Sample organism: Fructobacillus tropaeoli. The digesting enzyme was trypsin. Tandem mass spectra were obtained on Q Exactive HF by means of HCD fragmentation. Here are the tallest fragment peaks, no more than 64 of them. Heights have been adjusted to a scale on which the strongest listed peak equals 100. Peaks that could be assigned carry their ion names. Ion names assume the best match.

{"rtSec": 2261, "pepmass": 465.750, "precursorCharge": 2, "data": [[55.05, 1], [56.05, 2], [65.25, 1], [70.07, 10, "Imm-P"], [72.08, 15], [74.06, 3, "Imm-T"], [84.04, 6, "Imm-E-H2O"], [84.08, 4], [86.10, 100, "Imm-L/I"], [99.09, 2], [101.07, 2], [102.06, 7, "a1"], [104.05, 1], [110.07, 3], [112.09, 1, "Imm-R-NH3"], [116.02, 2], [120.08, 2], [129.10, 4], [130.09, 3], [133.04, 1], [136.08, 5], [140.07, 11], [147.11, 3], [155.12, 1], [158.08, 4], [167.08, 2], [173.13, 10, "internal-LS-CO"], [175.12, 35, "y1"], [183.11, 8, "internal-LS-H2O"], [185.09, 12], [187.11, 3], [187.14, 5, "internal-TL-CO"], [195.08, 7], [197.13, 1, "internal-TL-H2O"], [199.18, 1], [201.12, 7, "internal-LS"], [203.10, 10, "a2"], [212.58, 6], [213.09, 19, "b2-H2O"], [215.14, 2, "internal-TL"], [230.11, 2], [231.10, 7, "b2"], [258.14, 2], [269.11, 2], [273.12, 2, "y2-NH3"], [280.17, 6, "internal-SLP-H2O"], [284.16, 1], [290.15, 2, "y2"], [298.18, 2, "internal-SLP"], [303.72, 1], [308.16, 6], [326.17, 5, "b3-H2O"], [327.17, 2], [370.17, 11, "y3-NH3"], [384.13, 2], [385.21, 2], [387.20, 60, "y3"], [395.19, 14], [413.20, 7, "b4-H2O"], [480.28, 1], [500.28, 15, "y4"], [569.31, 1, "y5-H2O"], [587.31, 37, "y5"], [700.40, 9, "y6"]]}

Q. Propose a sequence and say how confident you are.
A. ETLSLPDR
Probability correct: 0.99

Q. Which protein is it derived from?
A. 4-oxalocrotonate tautomerase family (PptA) (R53137_KAKDMLNK_00064, A0ABN9YL22), residues 31 to 38; number of other genes with the same peptide: 1.

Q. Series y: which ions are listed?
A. y1, y2, y3, y4, y5 and y6.

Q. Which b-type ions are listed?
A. b2.